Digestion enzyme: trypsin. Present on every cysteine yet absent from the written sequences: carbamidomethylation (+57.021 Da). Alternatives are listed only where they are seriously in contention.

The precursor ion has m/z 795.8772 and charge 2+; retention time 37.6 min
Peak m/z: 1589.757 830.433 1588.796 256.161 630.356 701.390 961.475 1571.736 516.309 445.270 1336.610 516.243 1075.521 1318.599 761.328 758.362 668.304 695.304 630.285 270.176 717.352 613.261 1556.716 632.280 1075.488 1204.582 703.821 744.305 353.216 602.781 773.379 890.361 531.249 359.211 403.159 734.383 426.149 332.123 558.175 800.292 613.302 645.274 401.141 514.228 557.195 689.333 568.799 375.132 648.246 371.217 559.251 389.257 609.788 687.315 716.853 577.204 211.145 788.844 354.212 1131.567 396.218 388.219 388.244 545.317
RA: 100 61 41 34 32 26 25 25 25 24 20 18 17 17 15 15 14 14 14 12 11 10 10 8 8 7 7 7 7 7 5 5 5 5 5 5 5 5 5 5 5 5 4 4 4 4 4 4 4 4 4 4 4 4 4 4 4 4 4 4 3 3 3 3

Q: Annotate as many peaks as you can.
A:
445.270 → y4
516.309 → y5
630.356 → y6
701.390 → y7
830.433 → y8
961.475 → y9
1075.521 → y10
1204.582 → y11
602.781 → y11++
668.304 → y12++
703.821 → y13++
256.161 → b3
516.243 → b5
630.285 → b6
761.328 → b7
890.361 → b8
1318.599 → y12-NH3
695.304 → y13-NH3++
613.261 → b6-NH3
744.305 → b7-NH3
375.132 → int. MEN

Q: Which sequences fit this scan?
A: ALAMENMEANAGLQK
How sure: 0.99